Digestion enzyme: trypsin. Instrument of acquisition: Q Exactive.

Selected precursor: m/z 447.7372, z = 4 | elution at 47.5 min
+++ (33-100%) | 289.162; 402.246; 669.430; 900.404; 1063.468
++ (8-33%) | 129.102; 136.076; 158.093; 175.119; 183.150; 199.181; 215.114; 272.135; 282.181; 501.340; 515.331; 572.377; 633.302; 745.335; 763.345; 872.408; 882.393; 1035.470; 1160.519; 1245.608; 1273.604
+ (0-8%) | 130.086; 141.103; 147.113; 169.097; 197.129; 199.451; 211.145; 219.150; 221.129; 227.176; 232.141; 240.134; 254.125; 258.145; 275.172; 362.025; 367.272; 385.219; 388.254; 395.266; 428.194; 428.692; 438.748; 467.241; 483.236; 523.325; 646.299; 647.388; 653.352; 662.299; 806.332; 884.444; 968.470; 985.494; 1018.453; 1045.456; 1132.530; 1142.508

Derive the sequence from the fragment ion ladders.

Converting the precursor at m/z 447.7372 (4+) to neutral mass gives 1786.920 Da.

y ladder (C-terminus first), start = water + proton (19.018):
y1 175.119: +156.101 = R
y2 232.141: +57.022 = G
y3 289.162: +57.021 = G
y4 402.246: +113.084 = L/I
y5 515.331: +113.085 = L/I
Interval from the last y ion to the full peptide (MH+): 1272.60 = a stretch that the mass alone does not identify

The b series goes from the N-terminus, and its starting value is a proton (1.007):
b2 258.145: +257.138 = perhaps E + K, or R + T (order unknown)
b? 662.299: +404.154 = a stretch that the mass alone does not identify
b? 763.345: +101.046 = T
b? 900.404: +137.059 = H
b? 1063.468: +163.064 = Y
b? 1160.519: +97.051 = P
b? 1273.604: +113.085 = L/I

Partial sequence: <257.138><404.154>THYPLLLGGR. L stands for leucine or isoleucine, which have the same mass.

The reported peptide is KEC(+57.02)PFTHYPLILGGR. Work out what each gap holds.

KE weighs 257.138, for the gap of 257.138.
C(+57.02)PF weighs 404.152, for the gap of 404.154.
The peptide's calculated mass is 1786.919 Da.

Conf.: confident
Fragment matches:
175.119,y1
232.141,y2
289.162,y3
402.246,y4
515.331,y5
258.145,b2
662.299,b5
763.345,b6
900.404,b7
1063.468,b8
1160.519,b9
1273.604,b10
158.093,y1-NH3
215.114,y2-NH3
272.135,y3-NH3
385.219,y4-NH3
240.134,b2-H2O
745.335,b6-H2O
882.393,b7-H2O
1045.456,b8-H2O
1142.508,b9-H2O
872.408,a7
1035.470,a8
1132.530,a9
1245.608,a10
183.150,int(PL-CO)
211.145,int(PL)
483.236,int(PFTH)
646.299,int(PFTHY)
136.076,immonium Y
Probably mixed in: LIPALLQK, charge 2, m/z 448.30; its peaks: y1 147.113, b2 227.176, y2 275.172, y3 388.254, b4 395.266, y4 501.340, y5 572.377, y6 669.430